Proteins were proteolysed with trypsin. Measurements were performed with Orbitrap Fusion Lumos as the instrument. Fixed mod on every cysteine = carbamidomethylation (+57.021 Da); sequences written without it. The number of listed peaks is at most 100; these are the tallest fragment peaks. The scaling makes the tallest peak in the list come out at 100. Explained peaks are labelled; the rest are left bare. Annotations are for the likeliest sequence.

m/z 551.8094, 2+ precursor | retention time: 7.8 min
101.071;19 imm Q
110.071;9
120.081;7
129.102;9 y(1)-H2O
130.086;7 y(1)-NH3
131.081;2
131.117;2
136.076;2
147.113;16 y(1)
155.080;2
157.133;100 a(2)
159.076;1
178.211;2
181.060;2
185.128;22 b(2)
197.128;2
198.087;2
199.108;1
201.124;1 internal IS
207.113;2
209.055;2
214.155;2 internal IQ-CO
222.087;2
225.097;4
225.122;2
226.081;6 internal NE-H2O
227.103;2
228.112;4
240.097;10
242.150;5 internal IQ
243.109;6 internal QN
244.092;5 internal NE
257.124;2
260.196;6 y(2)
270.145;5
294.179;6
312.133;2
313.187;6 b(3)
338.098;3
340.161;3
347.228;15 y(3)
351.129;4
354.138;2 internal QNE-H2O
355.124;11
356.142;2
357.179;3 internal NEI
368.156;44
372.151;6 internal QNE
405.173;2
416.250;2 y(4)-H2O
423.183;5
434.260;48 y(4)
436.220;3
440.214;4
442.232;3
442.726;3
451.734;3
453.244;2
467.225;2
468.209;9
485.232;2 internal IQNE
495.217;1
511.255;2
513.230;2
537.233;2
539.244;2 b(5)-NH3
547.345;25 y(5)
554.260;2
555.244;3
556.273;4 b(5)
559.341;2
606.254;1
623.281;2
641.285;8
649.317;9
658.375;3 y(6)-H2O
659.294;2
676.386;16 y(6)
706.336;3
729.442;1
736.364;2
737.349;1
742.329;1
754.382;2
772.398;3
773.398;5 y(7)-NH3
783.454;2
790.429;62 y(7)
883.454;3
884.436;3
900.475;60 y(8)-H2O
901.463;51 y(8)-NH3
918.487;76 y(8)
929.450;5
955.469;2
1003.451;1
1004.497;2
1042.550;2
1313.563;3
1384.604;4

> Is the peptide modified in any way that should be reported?
Nope.

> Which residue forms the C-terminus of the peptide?
K (lysine).

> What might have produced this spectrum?
1. AIQNEISSLK - almost certain, 99%

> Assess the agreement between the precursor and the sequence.
Compared with the calculated m/z (551.8088), the error amounts to +1.1 ppm.

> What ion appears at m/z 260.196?
For m/z 260.196, the assignment is y(2): the last 2 residues (LK), charge 1+.

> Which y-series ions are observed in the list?
y1, y2, y3, y4, y5, y6, y7 and y8.

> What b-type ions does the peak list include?
b2, b3 and b5.